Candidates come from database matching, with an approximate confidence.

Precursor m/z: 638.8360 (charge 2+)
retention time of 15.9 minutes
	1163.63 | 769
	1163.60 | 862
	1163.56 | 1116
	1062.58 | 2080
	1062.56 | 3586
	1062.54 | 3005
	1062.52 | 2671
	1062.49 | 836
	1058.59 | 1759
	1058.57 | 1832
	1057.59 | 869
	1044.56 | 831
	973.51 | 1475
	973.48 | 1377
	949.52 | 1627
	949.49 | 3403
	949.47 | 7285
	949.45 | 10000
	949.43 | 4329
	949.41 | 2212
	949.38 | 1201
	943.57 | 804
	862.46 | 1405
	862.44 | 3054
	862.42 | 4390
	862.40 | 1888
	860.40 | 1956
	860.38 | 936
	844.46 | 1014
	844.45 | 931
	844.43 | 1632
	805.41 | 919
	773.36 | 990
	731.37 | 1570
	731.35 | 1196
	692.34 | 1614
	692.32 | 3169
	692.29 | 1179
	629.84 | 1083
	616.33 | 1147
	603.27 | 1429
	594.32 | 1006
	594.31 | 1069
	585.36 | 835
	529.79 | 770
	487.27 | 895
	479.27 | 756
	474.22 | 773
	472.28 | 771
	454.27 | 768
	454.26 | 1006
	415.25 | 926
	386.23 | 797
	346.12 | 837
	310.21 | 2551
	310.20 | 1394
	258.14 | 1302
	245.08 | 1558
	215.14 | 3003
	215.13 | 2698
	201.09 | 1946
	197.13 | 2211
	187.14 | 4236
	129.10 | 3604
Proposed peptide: LTISGLKTEDEA
Chance of being right: 0.99
Not ruled out: none
Molecular formula: C54H93N13O22 | Monoisotopic mass: 1275.6558 Da | Precursor error: +1.3 ppm | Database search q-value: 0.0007 | Protein: Immunoglobulin lambda variable 6-57 (IGLV6-57, P01721) | Taxon: Homo sapiens | Neutral mass: 1275.657 Da
Fragment ions: 187.14 = a2; 197.13 = b2-18; 201.09 = y2-18; 215.14 = b2; 310.21 = b3-18; 346.12 = TED internal; 415.25 = b4; 454.26 = b5-18; 472.28 = b5; 474.22 = KTED internal; 529.79 = b10(2+); 585.36 = b6; 594.31 = b11(2+); 629.84 = precursor-18(2+); 692.32 = y6; 805.41 = y7; 844.43 = y8-18; 862.42 = y8; 943.57 = b9; 949.45 = y9; 1044.56 = y10-18; 1058.57 = b10; 1062.54 = y10; 1163.56 = y11

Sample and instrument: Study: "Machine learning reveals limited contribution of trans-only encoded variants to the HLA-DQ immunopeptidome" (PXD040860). Taxonomy: Homo sapiens. The peptides under study were measured in the absence of a protease digestion step. The instrument in this experiment was TripleTOF 5600.